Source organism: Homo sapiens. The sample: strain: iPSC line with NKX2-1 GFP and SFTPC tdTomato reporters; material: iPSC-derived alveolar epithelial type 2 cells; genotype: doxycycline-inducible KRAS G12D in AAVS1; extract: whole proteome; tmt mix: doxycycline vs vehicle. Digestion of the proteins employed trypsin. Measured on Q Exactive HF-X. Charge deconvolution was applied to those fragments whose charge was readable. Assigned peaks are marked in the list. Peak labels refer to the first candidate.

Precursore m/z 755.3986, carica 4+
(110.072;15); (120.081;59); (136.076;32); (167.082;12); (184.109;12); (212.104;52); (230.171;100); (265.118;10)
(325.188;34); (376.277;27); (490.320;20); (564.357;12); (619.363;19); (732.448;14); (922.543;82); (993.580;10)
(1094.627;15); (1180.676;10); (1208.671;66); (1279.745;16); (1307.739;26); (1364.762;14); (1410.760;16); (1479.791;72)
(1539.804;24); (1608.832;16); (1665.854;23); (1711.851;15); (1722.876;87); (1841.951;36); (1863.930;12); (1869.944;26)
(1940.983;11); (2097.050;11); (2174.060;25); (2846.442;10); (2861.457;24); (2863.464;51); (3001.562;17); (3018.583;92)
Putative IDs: none found
Neutral mass: 3017.565 Da